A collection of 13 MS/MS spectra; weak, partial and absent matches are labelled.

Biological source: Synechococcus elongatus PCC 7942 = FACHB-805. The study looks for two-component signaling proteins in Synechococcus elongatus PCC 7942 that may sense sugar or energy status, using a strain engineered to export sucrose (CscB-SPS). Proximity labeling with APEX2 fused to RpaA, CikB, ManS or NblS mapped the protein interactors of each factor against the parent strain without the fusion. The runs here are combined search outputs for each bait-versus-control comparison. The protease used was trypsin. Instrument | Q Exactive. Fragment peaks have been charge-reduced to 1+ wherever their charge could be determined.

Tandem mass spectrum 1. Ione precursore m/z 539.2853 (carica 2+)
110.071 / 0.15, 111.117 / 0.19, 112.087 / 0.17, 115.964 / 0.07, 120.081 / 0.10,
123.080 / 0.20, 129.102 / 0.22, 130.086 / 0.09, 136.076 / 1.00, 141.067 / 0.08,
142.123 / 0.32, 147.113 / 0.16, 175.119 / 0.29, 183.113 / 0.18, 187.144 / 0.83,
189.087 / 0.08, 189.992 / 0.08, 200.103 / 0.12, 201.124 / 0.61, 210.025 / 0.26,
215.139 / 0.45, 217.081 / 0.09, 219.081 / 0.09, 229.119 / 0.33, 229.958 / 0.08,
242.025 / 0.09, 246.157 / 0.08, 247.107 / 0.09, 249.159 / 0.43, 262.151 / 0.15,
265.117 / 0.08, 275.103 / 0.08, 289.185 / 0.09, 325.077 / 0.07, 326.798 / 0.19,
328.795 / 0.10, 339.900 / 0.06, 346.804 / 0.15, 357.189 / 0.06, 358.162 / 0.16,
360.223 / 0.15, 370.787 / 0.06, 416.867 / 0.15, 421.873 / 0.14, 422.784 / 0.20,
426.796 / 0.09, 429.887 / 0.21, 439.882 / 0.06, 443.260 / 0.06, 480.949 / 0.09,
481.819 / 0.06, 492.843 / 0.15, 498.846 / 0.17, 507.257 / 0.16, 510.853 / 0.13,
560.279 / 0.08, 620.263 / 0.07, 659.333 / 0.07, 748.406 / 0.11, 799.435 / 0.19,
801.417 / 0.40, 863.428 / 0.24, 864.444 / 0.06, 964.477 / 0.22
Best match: ITDGALM(+15.99)AAAK
Reliability: very strong, 99%
Calculated mass: 1076.5536 Da
Precursor error: +2.3 ppm
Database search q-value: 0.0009
Residues the ladder does not order: G4-L6
Explained peaks:
ion	m/z
y1-H2O	129.102
y1-NH3	130.086
y1	147.113
a2	187.144
y2-NH3	201.124
b2	215.139
y3	289.185
y4	360.223
y5-CH4SO	443.260
y5	507.257
y8	748.406
y9-CH4SO	799.435
y9	863.428
y10	964.477

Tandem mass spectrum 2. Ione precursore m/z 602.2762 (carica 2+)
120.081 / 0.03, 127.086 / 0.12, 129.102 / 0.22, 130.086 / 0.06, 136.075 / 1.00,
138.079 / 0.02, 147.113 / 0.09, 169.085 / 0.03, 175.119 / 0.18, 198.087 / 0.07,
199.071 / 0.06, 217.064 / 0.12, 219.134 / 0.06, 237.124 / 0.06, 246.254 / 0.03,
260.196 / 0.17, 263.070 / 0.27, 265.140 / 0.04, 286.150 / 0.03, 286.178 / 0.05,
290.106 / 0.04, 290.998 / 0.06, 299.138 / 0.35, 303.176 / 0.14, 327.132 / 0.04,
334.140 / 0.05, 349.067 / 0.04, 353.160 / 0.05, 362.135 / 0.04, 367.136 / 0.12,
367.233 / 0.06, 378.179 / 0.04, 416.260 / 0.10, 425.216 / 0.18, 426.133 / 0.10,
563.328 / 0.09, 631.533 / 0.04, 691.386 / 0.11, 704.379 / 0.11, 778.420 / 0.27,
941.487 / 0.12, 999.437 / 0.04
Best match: M(+15.99)DYSQFIQR
Reliability: very strong, 99%
Calculated mass: 1202.5390 Da
Precursor error: -1.0 ppm
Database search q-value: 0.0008
Residues the ladder does not order: M1-D2
Explained peaks:
ion	m/z
imm(F)	120.081
imm(Y)	136.075
y1	175.119
b2-CH4SO	199.071
b2	263.070
y2-NH3	286.150
y2	303.176
b3-CH4SO	362.135
y3	416.260
b3	426.133
y4	563.328
y5	691.386
y6	778.420
y7	941.487

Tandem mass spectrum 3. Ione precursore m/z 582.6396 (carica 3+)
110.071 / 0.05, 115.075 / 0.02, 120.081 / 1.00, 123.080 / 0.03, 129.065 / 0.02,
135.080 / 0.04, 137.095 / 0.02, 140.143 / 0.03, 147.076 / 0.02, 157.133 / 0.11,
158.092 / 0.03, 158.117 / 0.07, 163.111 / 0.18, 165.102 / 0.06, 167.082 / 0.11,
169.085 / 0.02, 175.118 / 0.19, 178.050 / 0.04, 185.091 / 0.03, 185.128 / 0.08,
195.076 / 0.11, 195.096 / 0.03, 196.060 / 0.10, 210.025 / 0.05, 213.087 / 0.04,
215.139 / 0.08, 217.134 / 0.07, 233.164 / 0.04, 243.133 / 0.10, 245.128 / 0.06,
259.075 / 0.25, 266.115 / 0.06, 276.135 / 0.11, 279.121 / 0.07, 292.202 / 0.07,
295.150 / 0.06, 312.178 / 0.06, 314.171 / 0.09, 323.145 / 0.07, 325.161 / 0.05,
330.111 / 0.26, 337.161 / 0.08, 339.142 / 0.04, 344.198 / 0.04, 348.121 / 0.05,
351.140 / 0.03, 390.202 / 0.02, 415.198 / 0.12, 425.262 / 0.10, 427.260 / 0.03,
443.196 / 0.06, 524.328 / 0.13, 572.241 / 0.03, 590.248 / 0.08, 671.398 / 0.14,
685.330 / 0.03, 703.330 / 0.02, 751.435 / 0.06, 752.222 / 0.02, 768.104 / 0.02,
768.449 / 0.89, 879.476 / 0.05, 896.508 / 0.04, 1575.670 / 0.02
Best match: EM(+15.99)AIELFQPFVIHR
Reliability: very strong, 99%
Calculated mass: 1744.8971 Da
Precursor error: -0.1 ppm
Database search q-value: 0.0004
Residues the ladder does not order: E1-A3, I4-E5
Explained peaks:
ion	m/z
imm(H)	110.071
imm(F)	120.081
AI-CO internal	157.133
y1-NH3	158.092
y1	175.118
AI internal	185.128
b2-CH4SO	213.087
IE-CO internal	215.139
PF-CO internal	217.134
IE internal	243.133
PF internal	245.128
b2-H2O	259.075
FQ internal	276.135
y2-NH3	295.150
y2	312.178
AIE internal	314.171
b3-H2O	330.111
PFV internal	344.198
b3	348.121
ELF internal	390.202
y3	425.262
b4-H2O	443.196
y4	524.328
b5-H2O	572.241
b5	590.248
y5	671.398
b6	703.330
y6	768.449
y7-NH3	879.476
y7	896.508

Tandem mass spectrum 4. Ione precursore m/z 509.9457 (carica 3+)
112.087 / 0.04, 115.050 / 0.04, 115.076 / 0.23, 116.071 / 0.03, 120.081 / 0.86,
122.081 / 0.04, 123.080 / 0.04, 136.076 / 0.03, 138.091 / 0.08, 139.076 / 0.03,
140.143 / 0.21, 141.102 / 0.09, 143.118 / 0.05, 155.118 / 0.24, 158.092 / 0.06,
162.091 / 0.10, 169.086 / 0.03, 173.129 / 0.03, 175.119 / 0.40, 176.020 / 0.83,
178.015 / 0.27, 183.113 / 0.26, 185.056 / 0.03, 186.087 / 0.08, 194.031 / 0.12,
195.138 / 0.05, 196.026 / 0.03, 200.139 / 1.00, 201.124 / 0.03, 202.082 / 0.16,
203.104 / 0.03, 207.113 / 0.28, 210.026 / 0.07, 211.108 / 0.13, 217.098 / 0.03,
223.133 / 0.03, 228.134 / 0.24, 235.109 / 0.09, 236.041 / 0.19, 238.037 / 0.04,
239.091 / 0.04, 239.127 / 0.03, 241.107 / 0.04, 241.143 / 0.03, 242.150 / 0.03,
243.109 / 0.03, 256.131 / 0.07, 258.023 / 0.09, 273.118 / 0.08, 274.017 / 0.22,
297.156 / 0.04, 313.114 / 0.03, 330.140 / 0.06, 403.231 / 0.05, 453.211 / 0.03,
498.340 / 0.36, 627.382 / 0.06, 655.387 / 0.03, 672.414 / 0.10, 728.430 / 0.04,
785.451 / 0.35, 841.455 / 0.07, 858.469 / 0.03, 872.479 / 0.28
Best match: NLSNAGIADIRVER
Reliability: strong, 90%
Calculated mass: 1526.8165 Da
Precursor error: -0.8 ppm
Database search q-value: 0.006
Residues the ladder does not order: N1-L2, S3-D9, I10-R11, V12-E13
Explained peaks:
ion	m/z
imm(R-NH3)	112.087
y1-NH3	158.092
y1	175.119
a2	200.139
b2-NH3	211.108
b2	228.134
AGI internal	242.150
NAG internal	243.109
SNA internal	273.118
b3-H2O	297.156
SNAG internal	330.140
y3	403.231
y5-NH3	655.387
y5	672.414
y7-NH3	841.455

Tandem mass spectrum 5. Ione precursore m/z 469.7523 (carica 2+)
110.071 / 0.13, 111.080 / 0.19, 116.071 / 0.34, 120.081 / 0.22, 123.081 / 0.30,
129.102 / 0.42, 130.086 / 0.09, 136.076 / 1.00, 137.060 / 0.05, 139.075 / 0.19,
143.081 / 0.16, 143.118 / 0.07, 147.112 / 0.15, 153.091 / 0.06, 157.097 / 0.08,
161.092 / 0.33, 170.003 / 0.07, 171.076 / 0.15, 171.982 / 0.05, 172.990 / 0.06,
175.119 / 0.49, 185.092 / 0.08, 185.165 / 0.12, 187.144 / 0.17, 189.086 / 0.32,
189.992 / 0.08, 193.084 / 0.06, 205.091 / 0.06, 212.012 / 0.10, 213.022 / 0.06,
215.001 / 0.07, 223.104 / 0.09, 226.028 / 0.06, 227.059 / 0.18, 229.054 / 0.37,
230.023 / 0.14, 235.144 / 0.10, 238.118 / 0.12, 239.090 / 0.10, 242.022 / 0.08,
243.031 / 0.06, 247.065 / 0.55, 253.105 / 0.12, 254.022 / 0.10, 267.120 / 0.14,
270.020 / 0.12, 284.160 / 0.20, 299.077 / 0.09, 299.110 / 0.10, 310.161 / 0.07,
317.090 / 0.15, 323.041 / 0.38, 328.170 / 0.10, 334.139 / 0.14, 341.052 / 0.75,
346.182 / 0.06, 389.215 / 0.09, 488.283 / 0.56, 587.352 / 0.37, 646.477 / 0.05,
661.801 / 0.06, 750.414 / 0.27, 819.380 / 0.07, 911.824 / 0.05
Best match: TSYVVVDR
Reliability: very strong, 99%
Calculated mass: 937.4869 Da
Precursor error: +3.4 ppm
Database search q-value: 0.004
Residues the ladder does not order: T1-S2, V6-D7
Explained peaks:
ion	m/z
imm(Y)	136.076
a2	161.092
b2-H2O	171.076
y1	175.119
b2	189.086
b3-H2O	334.139
y3	389.215
y4	488.283
y5	587.352
y6	750.414

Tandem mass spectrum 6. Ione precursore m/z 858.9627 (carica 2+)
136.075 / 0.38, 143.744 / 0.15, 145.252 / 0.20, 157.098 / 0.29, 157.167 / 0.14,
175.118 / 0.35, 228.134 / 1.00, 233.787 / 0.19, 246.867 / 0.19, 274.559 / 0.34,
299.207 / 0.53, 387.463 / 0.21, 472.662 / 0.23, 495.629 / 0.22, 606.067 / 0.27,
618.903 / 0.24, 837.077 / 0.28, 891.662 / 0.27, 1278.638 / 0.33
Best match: VGAVLASESSGLDDLKR
Reliability: weak, 60%
Next best: other, weak, 40%
Explained peaks:
ion	m/z
b2	157.098
y1	175.118
b3	228.134

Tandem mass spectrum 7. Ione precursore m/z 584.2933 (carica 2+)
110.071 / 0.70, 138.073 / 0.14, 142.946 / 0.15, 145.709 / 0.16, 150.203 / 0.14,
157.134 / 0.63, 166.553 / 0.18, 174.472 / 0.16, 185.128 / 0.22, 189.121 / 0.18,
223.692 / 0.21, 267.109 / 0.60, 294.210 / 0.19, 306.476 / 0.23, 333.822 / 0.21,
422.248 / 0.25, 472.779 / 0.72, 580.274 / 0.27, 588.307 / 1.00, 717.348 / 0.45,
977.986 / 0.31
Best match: ALEHEPTSQR
Reliability: strong, 90%
Calculated mass: 1166.5680 Da
Precursor error: +3.5 ppm
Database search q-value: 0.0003
Residues the ladder does not order: A1-L2, E3-H4, P6-R10
Explained peaks:
ion	m/z
imm(H)	110.071
a2	157.134
b2	185.128
EH internal	267.109
b5	580.274
y5	588.307
y6	717.348

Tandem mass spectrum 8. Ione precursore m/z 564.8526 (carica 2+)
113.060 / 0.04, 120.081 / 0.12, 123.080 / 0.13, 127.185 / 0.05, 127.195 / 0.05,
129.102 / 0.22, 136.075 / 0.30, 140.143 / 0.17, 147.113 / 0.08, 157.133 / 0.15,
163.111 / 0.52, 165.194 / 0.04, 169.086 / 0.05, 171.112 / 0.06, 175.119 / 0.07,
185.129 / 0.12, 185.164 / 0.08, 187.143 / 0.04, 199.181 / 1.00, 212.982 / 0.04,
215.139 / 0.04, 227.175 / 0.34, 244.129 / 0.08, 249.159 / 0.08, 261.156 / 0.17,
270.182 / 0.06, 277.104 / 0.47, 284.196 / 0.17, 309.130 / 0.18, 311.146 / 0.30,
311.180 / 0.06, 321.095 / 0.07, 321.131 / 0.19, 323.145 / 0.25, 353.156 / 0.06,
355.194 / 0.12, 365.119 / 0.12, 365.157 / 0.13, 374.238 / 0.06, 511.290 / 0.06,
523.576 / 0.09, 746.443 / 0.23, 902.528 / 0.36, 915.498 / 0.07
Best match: LLGVSATLINK
Reliability: very strong, 99%
Calculated mass: 1127.6914 Da
Precursor error: -0.7 ppm
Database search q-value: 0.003
Residues the ladder does not order: S5-L8
Explained peaks:
ion	m/z
y1-H2O	129.102
y1	147.113
a2	199.181
b2	227.175
y2-NH3	244.129
y2	261.156
LGV internal	270.182
b3	284.196
y3	374.238
y7	746.443
y9	902.528

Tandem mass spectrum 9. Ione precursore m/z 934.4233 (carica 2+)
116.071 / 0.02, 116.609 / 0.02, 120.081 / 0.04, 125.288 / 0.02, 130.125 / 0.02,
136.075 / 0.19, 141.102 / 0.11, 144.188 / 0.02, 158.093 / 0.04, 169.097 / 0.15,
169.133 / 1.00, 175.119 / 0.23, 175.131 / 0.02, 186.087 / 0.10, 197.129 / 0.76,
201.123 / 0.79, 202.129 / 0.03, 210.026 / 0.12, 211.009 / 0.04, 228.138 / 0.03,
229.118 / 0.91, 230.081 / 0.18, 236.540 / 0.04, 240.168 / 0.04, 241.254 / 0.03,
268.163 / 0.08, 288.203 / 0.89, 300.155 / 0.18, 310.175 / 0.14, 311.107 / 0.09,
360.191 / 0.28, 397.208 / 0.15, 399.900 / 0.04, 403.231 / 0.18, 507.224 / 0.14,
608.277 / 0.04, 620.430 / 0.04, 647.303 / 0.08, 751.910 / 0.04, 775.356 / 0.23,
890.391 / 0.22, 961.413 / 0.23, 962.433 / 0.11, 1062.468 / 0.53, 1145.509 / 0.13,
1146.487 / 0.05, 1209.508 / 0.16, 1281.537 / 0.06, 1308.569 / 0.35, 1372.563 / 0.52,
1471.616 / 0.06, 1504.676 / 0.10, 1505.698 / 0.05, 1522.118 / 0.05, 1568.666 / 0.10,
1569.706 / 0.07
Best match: DLAPVYM(+15.99)TADQEDDLR
Reliability: very strong, 99%
Calculated mass: 1866.8306 Da
Precursor error: +0.8 ppm
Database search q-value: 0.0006
Residues the ladder does not order: D1-L2, E12-D13
Explained peaks:
ion	m/z
imm(Y)	136.075
AP-CO internal	141.102
y1-NH3	158.093
AP internal	169.097
PV-CO internal	169.133
y1	175.119
PV internal	197.129
a2	201.123
a2 13C	202.129
b2	229.118
APV internal	268.163
y2	288.203
b3	300.155
YM(+15.99) internal	311.107
PVY internal	360.191
b4	397.208
y3	403.231
PVYM(+15.99) internal	507.224
PVYM(+15.99)T internal	608.277
y5	647.303
y6	775.356
y7	890.391
y8	961.413
y9	1062.468
y10-CH4SO	1145.509
y10	1209.508
y11-CH4SO	1308.569
y11	1372.563
y12	1471.616
y13	1568.666

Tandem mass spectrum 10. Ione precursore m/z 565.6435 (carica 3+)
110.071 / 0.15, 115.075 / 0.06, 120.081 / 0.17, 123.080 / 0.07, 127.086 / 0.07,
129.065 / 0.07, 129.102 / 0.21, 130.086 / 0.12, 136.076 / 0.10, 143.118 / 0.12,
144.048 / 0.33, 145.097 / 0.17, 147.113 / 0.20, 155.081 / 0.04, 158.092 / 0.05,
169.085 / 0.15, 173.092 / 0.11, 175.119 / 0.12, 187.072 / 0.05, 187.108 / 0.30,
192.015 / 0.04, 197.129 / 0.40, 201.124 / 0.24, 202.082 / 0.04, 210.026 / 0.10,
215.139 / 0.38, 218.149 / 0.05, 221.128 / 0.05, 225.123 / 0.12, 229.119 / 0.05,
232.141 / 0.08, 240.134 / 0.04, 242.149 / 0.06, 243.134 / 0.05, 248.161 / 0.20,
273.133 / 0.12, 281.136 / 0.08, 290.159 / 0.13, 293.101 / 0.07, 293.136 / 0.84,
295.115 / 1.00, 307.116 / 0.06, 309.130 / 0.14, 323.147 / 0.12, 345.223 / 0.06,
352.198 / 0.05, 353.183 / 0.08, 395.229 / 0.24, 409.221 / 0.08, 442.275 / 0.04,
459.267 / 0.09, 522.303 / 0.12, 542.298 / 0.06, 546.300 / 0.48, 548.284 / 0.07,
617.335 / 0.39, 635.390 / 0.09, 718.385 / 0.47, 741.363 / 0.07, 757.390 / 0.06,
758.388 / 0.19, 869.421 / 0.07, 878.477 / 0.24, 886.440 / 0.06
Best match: AVTHLIADGVTASNLGR
Reliability: very strong, 98%
Calculated mass: 1693.9111 Da
Precursor error: -1.5 ppm
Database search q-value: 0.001
Residues the ladder does not order: A1-H4, A7-G9
Explained peaks:
ion	m/z
imm(H)	110.071
a2	143.118
y1-NH3	158.092
y1	175.119
y2	232.141
y3	345.223
THL internal	352.198
b4	409.221
y4	459.267
b5	522.303
y5	546.300
y6	617.335
b6	635.390
y7	718.385
b9	878.477

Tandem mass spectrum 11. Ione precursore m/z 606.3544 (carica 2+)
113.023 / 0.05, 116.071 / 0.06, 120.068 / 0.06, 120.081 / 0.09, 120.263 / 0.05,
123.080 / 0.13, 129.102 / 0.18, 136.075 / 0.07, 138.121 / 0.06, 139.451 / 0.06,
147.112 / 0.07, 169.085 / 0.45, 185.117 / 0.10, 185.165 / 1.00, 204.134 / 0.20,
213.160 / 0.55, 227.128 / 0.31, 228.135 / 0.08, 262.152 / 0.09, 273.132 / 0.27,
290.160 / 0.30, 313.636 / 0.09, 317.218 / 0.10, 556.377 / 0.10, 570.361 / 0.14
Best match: IVVQDSPGVIGK
Reliability: strong, 90%
Calculated mass: 1210.6921 Da
Precursor error: +1.7 ppm
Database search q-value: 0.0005
Residues the ladder does not order: I1-V2, V3-S6, P7-V9
Explained peaks:
ion	m/z
y1-H2O	129.102
y1	147.112
a2	185.165
y2	204.134
b2	213.160
VQ internal	228.135
y3	317.218
y6	570.361

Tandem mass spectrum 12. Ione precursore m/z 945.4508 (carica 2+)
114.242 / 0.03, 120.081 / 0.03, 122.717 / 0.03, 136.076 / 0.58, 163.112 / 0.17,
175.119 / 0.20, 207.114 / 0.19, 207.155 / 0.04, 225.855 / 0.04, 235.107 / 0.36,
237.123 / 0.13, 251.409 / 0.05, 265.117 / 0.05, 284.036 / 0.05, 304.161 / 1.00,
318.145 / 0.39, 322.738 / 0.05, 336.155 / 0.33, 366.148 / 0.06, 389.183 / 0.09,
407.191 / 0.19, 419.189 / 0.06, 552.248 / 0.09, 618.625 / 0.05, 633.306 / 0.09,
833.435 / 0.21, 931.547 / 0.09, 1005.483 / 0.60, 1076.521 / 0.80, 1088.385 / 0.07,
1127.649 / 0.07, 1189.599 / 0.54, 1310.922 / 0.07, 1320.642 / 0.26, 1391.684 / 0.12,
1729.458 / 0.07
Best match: YATYAMLAGDTSILDER
Reliability: very strong, 99%
Calculated mass: 1888.8877 Da
Precursor error: -0.3 ppm
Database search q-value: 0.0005
Residues the ladder does not order: Y1-A2, G9-D10, T11-L14
Explained peaks:
ion	m/z
imm(Y)	136.076
y1	175.119
a2	207.114
b2	235.107
TY-CO internal	237.123
TY internal	265.117
y2	304.161
b3-H2O	318.145
b3	336.155
YAM internal	366.148
ATYA internal	407.191
y3	419.189
b5-H2O	552.248
y7	833.435
y9	1005.483
y10	1076.521
y11	1189.599
y12	1320.642
y13	1391.684

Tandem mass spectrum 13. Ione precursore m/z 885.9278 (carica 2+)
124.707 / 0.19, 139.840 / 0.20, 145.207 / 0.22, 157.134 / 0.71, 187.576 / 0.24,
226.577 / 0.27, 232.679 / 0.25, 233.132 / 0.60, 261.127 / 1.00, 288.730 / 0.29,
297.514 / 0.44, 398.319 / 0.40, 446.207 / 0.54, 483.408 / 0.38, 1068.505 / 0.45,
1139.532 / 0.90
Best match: M(+15.99)LNASVAGGAATTTYGNR
Reliability: weak, 60%
Next best: other, weak, 40%
Explained peaks:
ion	m/z
a2	233.132
b2	261.127
b4	446.207
y11	1068.505
y12	1139.532